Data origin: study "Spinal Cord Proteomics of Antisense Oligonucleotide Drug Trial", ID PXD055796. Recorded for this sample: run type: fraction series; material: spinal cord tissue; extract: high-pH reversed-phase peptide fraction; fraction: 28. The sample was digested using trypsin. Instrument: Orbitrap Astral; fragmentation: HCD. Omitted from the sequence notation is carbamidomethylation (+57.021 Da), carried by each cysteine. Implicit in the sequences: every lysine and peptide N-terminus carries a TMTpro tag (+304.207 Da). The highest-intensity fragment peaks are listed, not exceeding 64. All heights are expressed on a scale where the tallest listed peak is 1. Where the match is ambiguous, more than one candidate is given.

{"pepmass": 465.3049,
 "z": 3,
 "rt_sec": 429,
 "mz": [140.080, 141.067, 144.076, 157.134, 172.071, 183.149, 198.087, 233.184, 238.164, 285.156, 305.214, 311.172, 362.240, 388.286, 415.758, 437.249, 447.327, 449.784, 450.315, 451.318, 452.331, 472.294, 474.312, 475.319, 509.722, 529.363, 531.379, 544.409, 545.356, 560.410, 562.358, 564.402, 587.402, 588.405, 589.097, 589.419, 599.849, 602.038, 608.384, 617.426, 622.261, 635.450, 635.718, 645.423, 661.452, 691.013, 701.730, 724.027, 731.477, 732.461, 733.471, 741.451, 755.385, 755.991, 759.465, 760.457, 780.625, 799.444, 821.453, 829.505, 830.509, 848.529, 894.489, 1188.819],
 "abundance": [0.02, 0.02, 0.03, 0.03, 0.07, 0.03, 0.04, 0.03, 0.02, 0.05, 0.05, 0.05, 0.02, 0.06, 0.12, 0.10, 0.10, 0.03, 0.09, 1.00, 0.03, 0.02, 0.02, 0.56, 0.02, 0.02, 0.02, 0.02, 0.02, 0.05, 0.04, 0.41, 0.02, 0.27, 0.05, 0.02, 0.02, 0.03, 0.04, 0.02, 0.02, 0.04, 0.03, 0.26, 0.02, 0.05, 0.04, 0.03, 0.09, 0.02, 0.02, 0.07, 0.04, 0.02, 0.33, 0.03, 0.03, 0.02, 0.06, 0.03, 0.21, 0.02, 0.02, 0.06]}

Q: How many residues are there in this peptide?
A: Length: 8 residues.

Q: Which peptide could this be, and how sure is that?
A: {"GILGNAIK": "secure, 99%"}

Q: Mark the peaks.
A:
y1+	451.318
b2+	475.319
y2+	564.402
b5+	759.465
b3+	588.405
b4+	645.423
b6+	830.509
a2+	447.327
y4-H2O+	731.477
b5-H2O+	741.451
int GN	172.071
a3+	560.410
int LGN	285.156
cleaved tag	305.214
y3+	635.450
int GN-CO	144.076
b1+	362.240
y3-H2O+	617.426
y4-NH3+	732.461

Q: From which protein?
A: Phospholipid hydroperoxide glutathione peroxidase GPX4 (GPX4, P36969), residues 155 to 162.